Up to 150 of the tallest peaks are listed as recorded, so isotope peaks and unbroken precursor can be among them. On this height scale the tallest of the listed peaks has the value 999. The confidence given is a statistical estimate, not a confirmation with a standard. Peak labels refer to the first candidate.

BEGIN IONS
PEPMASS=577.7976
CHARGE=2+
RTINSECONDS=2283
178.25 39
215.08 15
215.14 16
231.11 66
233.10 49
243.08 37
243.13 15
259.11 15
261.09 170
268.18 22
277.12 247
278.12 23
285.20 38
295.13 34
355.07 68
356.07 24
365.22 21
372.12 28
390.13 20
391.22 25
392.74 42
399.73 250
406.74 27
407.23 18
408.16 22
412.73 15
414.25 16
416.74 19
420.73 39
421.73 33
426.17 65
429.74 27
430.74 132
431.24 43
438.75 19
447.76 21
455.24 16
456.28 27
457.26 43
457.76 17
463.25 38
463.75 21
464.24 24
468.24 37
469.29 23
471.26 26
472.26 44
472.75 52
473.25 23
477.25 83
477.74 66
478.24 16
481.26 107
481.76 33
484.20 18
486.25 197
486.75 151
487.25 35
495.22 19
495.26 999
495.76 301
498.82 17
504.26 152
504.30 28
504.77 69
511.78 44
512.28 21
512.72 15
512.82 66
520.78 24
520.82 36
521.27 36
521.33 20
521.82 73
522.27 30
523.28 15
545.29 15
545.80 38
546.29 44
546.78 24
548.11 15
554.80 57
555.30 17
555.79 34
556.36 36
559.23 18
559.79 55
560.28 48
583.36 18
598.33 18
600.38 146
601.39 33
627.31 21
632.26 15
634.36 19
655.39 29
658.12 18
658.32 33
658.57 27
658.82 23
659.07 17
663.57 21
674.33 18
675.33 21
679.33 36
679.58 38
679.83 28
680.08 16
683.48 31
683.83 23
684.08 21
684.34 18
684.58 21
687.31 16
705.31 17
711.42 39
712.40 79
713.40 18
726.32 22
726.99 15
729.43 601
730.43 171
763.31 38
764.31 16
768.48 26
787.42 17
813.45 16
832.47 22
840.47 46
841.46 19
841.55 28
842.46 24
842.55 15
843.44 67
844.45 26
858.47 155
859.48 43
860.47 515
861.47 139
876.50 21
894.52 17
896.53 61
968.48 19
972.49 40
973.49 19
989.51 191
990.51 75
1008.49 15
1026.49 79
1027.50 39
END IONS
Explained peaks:
m/z 295.13: y2 +EF
m/z 426.17: y3 +M
m/z 1026.49: y8
m/z 285.20: b2 +KR
m/z 600.38: b5 +TTL
m/z 729.43: b6 +E
m/z 365.22: b6^2
m/z 860.47: b7 +M
m/z 430.74: b7^2
m/z 989.51: b8 +E
m/z 495.26: b8^2
m/z 277.12: y2-H2O
m/z 408.16: y3-H2O
m/z 268.18: b2-NH3
m/z 469.29: b4-H2O
m/z 583.36: b5-NH3
m/z 711.42: b6-H2O
m/z 712.40: b6-NH3
m/z 842.46: b7-H2O
m/z 843.44: b7-NH3
m/z 972.49: b8-NH3
m/z 486.25: b8-H2O^2
m/z 832.47: a7
m/z 215.14: internal TL
m/z 233.10: internal EM-CO
m/z 243.08: internal EM-H2O
m/z 243.13: internal LE
m/z 261.09: internal EM
m/z 372.12: internal EME-H2O
m/z 390.13: internal EME
m/z 278.12: y2-H2O isotope
m/z 431.24: b7^2 isotope
m/z 495.76: b8^2 isotope
m/z 601.39: b5 isotope
m/z 713.40: b6-NH3 isotope
m/z 730.43: b6 isotope
m/z 844.45: b7-NH3 isotope
m/z 861.47: b7 isotope
m/z 973.49: b8-NH3 isotope
m/z 990.51: b8 isotope
m/z 1027.50: y8 isotope
Candidate peptides:
#1 KRTTLEMEF (confidence 0.99)
Modified residues: none
Theoretical neutral mass: 1153.5801 Da
Error: +0.4 ppm
Bond coverage: 6 of 8
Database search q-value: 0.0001
Protein's organism: Homo sapiens
Observed mass: 1153.581 Da
Stretches of unproven order: T3-L5

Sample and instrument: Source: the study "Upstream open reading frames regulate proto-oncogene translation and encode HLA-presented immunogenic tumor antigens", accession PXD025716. The specimen is from Homo sapiens. The sample: material: CD34-enriched hematopoietic progenitor cells from mobilized blood; clinical group: benign (no hematological malignancy); extract: HLA class I peptides (W6/32 immunoaffinity); method: nano-LC-MS/MS, Orbitrap Fusion Lumos, CID, positive. Peptides analyzed as is, no protease digest. Fragmentation type: CID.